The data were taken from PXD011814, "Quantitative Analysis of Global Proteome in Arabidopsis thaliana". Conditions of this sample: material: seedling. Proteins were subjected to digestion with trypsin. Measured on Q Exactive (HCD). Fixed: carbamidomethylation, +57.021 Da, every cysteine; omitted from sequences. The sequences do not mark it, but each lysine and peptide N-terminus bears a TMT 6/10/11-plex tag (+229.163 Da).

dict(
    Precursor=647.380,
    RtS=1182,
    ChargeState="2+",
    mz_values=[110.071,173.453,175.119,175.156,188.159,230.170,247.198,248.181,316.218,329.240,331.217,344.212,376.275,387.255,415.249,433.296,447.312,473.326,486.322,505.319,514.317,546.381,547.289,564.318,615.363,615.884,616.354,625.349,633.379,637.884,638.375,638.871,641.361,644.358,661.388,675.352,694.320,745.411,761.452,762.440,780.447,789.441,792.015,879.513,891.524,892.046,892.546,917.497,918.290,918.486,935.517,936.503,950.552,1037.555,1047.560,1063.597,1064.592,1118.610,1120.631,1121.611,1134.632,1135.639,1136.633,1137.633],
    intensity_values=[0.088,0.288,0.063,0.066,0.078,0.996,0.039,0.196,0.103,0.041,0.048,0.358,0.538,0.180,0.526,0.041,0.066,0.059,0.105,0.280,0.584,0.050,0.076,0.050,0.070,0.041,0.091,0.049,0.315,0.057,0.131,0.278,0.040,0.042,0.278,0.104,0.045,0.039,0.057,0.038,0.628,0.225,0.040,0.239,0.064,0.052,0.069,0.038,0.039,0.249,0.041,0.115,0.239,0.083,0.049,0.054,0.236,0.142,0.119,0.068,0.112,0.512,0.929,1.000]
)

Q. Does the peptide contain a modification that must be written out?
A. Nope.

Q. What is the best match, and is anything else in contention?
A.
1. NAVFQEK: 99%

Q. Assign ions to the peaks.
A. 376.275 = y1 | 505.319 = y2 | 633.379 = y3 | 780.447 = y4 | 879.513 = y5 | 950.552 = y6 | 344.212 = b1 | 415.249 = b2 | 514.317 = b3 | 661.388 = b4 | 789.441 = b5 | 918.486 = b6 | 615.363 = y3-18 | 616.354 = y3-17 | 762.440 = y4-18 | 644.358 = b4-17 | 316.218 = a1 | 387.255 = a2 | 486.322 = a3 | 761.452 = a5 | 638.375 = prec-18(2+) | 638.871 = prec-17(2+) | 230.170 = intact tag

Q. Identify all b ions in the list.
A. b1, b2, b3, b4, b5 and b6.

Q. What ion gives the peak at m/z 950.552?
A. You are looking at y6 at m/z 950.552, which corresponds to the last 6 residues (AVFQEK), charge 1+.